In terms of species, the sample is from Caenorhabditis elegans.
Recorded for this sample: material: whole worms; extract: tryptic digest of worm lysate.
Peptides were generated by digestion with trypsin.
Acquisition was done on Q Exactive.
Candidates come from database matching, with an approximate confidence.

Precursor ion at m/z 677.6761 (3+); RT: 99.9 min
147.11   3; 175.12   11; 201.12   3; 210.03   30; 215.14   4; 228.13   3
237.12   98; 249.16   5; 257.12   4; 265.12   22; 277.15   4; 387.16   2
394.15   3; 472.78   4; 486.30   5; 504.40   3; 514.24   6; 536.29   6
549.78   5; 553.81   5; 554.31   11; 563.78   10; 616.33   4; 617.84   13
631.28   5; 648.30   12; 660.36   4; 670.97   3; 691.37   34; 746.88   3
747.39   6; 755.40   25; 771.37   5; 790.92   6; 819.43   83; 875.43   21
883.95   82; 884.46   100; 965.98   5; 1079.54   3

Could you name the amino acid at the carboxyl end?
Residue: arginine (R).

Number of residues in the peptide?
It contains 17 residues.

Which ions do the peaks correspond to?
175.12 y1; 486.30 y4; 553.81 y9²⁺; 617.84 y10²⁺; 691.37 y11²⁺; 755.40 y12²⁺; 790.92 y13²⁺; 819.43 y14²⁺; 883.95 y15²⁺; 265.12 b2; 394.15 b3; 746.88 y12-NH3²⁺; 875.43 y15-NH3²⁺; 237.12 a2; 215.14 LT internal; 257.12 GAQ internal; 747.39 y12-NH3²⁺ isotope; 884.46 y15²⁺ isotope

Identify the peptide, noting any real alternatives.
TYEGAQFQYGIMRPLTR, 99%

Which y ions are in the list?
y1, y4, y9, y10, y11, y12, y13, y14 and y15.

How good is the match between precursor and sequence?
m/z (calc) = 677.6754; error = +1.0 ppm.